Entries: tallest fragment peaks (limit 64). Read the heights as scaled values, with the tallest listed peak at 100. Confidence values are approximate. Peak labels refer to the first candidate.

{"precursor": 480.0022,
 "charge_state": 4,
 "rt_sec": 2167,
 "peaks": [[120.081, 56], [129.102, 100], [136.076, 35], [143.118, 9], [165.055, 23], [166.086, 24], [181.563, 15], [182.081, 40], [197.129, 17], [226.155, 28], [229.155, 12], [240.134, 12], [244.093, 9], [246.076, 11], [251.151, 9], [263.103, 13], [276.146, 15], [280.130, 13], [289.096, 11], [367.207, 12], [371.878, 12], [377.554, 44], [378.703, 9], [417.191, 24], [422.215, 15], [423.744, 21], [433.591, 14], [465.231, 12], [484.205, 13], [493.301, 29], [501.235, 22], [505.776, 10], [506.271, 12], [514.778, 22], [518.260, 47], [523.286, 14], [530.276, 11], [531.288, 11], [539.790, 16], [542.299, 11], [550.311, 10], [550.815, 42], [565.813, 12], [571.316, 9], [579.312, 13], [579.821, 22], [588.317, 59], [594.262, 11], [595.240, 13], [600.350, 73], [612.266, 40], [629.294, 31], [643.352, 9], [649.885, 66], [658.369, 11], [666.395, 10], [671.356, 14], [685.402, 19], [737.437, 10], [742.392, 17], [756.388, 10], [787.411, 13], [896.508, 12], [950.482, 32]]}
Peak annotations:
F immonium 120.081
Y immonium 136.076
y1 166.086
b2-H2O 240.134
y2-NH3 263.103
y2 280.130
y3 417.191
b4-NH3 484.205
b4 501.235
PKYE internal 518.260
y4 530.276
y8-NH3^2 531.288
y8^2 539.790
y9-H2O^2 579.312
y9^2 588.317
b5-NH3 612.266
b5 629.294
y5 658.369
b12-NH3^2 742.392
y6 787.411
y7 950.482
Assignment: KENEQIPKYEKIHNF (99%)
Mods: none | Chemical formula: C87H133N23O26 | Error: +0.3 ppm | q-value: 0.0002 | Neutral mass: 1915.980 Da | Order not fixed by the main ion series: K1-E4

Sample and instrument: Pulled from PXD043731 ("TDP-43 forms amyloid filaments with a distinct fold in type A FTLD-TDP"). Species of origin: Homo sapiens. Peptides were generated by digestion with chymotrypsin. Fragmentation by HCD; spectra measured on Orbitrap Eclipse.